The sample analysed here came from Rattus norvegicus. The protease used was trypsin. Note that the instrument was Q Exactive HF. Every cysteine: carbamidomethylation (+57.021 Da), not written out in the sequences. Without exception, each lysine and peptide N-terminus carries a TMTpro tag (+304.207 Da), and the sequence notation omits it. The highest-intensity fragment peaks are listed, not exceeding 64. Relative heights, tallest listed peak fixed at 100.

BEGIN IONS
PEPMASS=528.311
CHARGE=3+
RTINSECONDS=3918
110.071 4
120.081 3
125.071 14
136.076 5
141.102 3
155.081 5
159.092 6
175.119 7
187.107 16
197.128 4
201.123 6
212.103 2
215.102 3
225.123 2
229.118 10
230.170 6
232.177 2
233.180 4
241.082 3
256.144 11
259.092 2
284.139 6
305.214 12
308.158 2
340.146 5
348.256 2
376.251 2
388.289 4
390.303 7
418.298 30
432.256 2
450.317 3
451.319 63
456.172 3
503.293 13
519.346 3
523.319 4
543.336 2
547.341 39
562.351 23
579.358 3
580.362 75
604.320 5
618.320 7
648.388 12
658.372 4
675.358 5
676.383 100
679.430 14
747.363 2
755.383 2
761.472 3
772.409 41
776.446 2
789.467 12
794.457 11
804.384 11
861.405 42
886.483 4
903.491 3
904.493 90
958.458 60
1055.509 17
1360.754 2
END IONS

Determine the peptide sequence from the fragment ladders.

The precursor ion at m/z 528.311 carries charge 3+, so its neutral mass is 1581.911 Da.

y series, C-terminal end first, starting from the mass of water plus a proton (19.018):
y1 451.319: +432.301 = K(+304.21)
y2 580.362: +129.043 = E
y3 679.430: +99.068 = V
y4 794.457: +115.027 = D
From the last y ion up to MH+: 788.46 = an unassigned stretch

b series, N-terminal residue first, counted from a proton (1.007):
b1 418.298: +417.291 = L/I with the terminal +304.21
b2 547.341: +129.043 = E
b3 676.383: +129.042 = E
b4 789.467: +113.084 = L/I
b5 904.493: +115.026 = D
Subtracting water and the last b ion from MH+: 660.41 = an unassigned stretch

The match is the peptide IEELDVEK. Its calculated mass is 1581.911 Da. The ladders do not distinguish L from I.

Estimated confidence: secure, 99%
Peaks accounted for:
m/z 187.107: internal DV-CO
m/z 201.123: internal LD-CO
m/z 215.102: internal DV
m/z 229.118: internal LD
m/z 241.082: internal EE-H2O
m/z 259.092: internal EE
m/z 305.214: cleaved tag
m/z 390.303: a1
m/z 418.298: b1
m/z 451.319: y1
m/z 519.346: a2
m/z 547.341: b2
m/z 562.351: y2-H2O
m/z 580.362: y2
m/z 648.388: a3
m/z 658.372: b3-H2O
m/z 676.383: b3
m/z 679.430: y3
m/z 761.472: a4
m/z 776.446: y4-H2O
m/z 789.467: b4
m/z 794.457: y4
m/z 886.483: b5-H2O
m/z 904.493: b5